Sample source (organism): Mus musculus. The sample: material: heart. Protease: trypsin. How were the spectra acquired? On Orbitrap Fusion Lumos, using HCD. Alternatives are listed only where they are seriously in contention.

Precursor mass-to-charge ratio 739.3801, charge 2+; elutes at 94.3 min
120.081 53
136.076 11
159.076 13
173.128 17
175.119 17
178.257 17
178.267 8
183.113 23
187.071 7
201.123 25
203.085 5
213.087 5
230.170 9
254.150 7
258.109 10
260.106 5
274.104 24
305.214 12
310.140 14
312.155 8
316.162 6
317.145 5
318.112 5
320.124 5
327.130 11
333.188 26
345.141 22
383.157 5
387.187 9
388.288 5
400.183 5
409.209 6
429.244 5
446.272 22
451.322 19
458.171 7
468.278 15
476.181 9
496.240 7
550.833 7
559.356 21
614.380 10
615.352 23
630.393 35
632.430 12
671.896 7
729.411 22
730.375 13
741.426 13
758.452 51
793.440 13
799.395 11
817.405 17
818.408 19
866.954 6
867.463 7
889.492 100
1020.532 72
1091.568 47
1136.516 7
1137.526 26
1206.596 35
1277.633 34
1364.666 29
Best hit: ISADAMMQALLGTR
ID confidence: 0.99
Molecular formula: C61H108N18O20S2 | Monoisotopic mass: 1476.7429 Da | Protein match: Troponin I, cardiac muscle (Tnni3, P48787) | Location: 150-163 | Precursor neutral mass: 1476.746 Da
Fragment assignments: 159.076 internal-SA, 173.128 a(2), 175.119 y(1), 183.113 b(2)-H2O, 187.071 internal-AD, 201.123 b(2), 203.085 internal-AM, 254.150 b(3)-H2O, 258.109 internal-ADA, 260.106 internal-MQ, 274.104 internal-SAD, 316.162 y(3)-NH3, 318.112 internal-DAM, 333.188 y(3), 345.141 internal-SADA, 387.187 b(4), 429.244 y(4)-NH3, 446.272 y(4), 559.356 y(5), 630.393 y(6), 730.375 prec-H2O++, 741.426 y(7)-NH3, 758.452 y(7), 889.492 y(8), 1020.532 y(9), 1091.568 y(10), 1206.596 y(11), 1277.633 y(12), 1364.666 y(13)